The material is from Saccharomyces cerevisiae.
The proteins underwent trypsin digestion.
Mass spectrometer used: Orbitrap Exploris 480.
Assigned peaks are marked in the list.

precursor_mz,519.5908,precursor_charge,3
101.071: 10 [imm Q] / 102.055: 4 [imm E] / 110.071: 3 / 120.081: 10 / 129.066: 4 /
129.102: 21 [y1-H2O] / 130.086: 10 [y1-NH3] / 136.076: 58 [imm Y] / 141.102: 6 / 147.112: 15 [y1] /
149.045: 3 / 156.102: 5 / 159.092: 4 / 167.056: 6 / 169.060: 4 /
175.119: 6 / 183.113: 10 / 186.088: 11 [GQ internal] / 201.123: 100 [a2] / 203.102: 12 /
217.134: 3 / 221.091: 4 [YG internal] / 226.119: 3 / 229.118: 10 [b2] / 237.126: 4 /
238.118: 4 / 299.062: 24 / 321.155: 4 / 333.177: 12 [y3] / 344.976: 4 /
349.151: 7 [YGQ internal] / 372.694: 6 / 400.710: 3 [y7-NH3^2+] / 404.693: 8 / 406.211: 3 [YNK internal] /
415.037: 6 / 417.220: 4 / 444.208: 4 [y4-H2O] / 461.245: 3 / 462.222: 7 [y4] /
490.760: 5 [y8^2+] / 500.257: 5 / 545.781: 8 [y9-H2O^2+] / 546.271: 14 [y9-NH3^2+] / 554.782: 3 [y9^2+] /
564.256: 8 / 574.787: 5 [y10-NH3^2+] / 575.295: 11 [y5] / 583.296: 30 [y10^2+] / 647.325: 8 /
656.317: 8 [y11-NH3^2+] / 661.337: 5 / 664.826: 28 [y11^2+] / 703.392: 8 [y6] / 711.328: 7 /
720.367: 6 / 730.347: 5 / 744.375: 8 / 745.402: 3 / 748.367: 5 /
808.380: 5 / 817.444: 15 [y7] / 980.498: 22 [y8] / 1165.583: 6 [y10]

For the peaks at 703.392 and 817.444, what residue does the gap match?
The gap equals 114.052 and corresponds to asparagine (N), which has a residue mass of 114.043.

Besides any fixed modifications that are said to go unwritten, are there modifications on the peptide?
The answer is no.

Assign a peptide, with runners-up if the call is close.
DLYGQYNKLEGEK
ID confidence: confident

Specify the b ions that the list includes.
b2.

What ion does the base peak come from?
The ion observed at m/z 201.123 is a2. It represents the first 2 residues (DL), charge 1+, minus CO.

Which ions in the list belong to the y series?
y1, y3, y4, y5, y6, y7, y8, y9, y10 and y11.

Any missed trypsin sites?
The chain stayed uncut after K8, which makes 1.